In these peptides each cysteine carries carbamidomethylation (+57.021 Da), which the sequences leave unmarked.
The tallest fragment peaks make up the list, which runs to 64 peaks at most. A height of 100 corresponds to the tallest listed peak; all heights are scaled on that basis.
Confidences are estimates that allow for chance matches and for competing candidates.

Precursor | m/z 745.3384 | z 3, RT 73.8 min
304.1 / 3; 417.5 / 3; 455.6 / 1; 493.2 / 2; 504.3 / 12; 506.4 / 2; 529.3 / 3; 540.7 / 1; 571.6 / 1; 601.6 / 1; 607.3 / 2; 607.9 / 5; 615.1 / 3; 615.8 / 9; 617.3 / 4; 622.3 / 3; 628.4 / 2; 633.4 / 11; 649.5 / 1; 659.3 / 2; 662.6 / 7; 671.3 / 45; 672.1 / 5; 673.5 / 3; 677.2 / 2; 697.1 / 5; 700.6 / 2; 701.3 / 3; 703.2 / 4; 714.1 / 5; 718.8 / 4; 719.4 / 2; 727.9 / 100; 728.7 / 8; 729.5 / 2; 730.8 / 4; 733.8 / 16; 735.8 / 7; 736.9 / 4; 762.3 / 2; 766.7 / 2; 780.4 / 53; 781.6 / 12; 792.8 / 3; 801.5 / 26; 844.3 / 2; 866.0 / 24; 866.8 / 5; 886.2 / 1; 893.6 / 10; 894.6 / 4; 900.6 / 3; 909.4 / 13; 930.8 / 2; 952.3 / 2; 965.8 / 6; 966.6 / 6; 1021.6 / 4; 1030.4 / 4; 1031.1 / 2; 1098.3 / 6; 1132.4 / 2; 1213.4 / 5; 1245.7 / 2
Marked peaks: 304.1 y(2); 504.3 y(4); 633.4 y(5); 671.3 b(11)++; 727.9 b(12)++; 780.4 y(6); 781.6 y(6) 13C; 801.5 b(13)++; 866.0 b(14)++; 893.6 y(7); 894.6 y(7) 13C; 909.4 b(15)++; 1021.6 y(8); 1213.4 b(10)
Candidate sequences:
* LHETHDDYSDQIFESLER (confident, 99%)
Mods: none; Elemental formula: C96H140N26O36; Calculated mass: 2232.9924 Da; Error: +0.5 ppm; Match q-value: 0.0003; Protein match: Phosphomevalonate kinase (ERG8, P24521); Protein's organism: Saccharomyces cerevisiae; Precursor neutral mass: 2232.993 Da; Order not fixed by the main ion series: L1-D10, E17-R18

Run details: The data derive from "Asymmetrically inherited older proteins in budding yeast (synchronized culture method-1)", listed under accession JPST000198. Species of origin: Saccharomyces cerevisiae. Conditions of this sample: material: daughter cells; treatment: alpha-factor synchronization; time: one cell cycle after G1 release; fraction: fraction 3. The sample was digested using trypsin. Analysis was carried out on LTQ Orbitrap. Fragment tolerance: 0.5 m/z.